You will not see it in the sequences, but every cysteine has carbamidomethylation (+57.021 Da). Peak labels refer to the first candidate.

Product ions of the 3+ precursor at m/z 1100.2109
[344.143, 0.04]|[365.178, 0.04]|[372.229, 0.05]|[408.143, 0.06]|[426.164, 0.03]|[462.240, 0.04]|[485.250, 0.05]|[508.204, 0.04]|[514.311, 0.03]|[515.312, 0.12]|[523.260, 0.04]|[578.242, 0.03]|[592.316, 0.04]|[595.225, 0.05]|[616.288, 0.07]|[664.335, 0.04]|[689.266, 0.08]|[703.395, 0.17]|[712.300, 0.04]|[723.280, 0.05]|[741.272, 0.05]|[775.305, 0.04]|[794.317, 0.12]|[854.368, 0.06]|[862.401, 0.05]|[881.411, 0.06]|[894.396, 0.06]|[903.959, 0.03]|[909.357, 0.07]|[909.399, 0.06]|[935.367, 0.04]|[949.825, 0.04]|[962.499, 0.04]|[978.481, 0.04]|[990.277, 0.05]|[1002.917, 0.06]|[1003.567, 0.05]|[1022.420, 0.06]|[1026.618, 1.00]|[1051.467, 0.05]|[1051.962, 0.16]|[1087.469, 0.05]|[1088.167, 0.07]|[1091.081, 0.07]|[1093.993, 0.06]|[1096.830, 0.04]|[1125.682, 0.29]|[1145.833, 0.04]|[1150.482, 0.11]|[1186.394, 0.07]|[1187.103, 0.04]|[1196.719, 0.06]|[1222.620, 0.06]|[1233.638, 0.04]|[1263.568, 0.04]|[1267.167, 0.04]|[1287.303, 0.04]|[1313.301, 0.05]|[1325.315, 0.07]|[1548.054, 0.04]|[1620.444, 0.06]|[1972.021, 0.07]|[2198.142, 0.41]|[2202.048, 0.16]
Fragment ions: y6 = 703.395, y9 +PLL = 1026.618, y10 +V = 1125.682, y11 +A = 1196.719, b6 = 723.280, b7 +A = 794.317, b9 +DL = 1022.420, b10 +Q = 1150.482, b11 +L = 1263.568, internal DEV = 344.143, internal FYD = 426.164
Assignment: IYEDSDADLQLEGFYDEVAVPLLSDIQLK (90%)
Modified residues: none
Mass error: -2.2 ppm
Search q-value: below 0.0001
Measured neutral mass: 3297.611 Da

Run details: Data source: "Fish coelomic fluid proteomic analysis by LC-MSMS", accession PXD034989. Protease: trypsin. The mass spectrometer was timsTOF Pro.